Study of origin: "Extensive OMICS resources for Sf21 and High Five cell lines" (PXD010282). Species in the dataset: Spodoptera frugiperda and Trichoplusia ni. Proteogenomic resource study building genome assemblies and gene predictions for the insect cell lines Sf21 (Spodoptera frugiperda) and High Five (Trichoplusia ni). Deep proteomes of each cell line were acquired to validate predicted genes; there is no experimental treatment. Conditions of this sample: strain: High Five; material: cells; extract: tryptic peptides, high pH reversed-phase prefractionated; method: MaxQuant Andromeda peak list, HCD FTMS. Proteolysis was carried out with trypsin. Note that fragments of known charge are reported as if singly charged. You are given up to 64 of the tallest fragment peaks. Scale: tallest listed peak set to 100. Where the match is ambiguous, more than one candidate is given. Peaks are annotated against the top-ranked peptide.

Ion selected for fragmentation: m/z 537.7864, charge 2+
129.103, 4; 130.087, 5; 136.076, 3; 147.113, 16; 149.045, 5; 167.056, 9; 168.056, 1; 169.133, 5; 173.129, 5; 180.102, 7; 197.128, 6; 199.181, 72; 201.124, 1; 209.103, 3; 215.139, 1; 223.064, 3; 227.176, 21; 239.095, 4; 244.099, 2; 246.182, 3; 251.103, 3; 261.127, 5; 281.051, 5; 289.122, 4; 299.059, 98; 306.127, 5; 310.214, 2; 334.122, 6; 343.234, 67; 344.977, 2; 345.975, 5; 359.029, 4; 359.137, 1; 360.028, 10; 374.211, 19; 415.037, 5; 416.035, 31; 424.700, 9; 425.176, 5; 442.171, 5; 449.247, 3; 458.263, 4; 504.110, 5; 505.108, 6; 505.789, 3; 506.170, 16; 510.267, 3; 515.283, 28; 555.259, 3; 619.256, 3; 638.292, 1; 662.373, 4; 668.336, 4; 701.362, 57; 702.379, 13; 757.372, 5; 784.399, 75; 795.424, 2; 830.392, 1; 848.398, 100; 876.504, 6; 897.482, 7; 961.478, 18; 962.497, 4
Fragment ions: 129.103 [y1-18] | 130.087 [y1-17] | 147.113 [y1] | 169.133 [internal PV-28] | 197.128 [internal PV] | 199.181 [a2] | 227.176 [b2] | 246.182 [y2] | 261.127 [internal IM[Oxidation]] | 306.127 [internal M[Oxidation]W-28] | 310.214 [b3-64] | 334.122 [internal M[Oxidation]W] | 343.234 [y3] | 359.137 [internal WGD] | 374.211 [b3] | 424.700 [y7^2] | 458.263 [y4] | 505.789 [precursor-64^2] | 506.170 [internal M[Oxidation]WGD] | 515.283 [y5] | 668.336 [b6-64] | 701.362 [y6] | 784.399 [y7-64] | 830.392 [y7-18] | 848.398 [y7] | 897.482 [y8-64] | 961.478 [y8]
Plausible peptides:
1. LIM[Oxidation]WGDPVK | 0.99
Elemental formula: C50H79N11O13S | Calculated mass: 1073.5580 Da | Share of listed intensity explained: 67% | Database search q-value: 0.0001 | Protein: Probable arginine--tRNA ligase, cytoplasmic (LOC113497820, A0A7E5VYG1) | Residues: 384-392 | Measured neutral mass: 1073.558 Da